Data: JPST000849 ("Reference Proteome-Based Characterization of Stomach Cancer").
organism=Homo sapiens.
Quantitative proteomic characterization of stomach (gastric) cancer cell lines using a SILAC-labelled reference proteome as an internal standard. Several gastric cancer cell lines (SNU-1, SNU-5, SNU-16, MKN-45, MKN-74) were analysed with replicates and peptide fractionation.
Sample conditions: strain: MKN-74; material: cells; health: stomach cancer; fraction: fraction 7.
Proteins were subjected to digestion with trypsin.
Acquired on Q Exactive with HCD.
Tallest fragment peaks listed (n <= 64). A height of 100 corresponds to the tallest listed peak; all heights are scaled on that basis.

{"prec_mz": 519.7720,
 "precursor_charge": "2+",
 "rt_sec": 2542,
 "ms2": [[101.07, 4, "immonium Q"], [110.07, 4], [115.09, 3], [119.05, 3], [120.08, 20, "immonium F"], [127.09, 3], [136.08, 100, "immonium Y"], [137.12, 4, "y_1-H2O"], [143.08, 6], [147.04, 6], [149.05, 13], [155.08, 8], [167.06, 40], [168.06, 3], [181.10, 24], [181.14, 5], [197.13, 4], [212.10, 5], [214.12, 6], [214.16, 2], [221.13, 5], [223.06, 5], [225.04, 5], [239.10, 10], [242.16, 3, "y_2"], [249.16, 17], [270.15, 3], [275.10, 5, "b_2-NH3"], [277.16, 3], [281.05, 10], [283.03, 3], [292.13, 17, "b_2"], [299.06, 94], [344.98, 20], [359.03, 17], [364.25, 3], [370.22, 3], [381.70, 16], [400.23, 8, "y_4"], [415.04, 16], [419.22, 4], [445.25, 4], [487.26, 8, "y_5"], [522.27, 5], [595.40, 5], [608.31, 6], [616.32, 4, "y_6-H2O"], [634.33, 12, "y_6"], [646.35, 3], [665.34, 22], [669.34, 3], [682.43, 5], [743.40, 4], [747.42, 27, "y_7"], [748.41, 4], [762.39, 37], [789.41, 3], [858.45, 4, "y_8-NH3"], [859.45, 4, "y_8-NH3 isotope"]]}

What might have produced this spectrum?
YQIFSGTSK[Label:13C(6)15N(2)]
Assignment confidence: near certain, 99%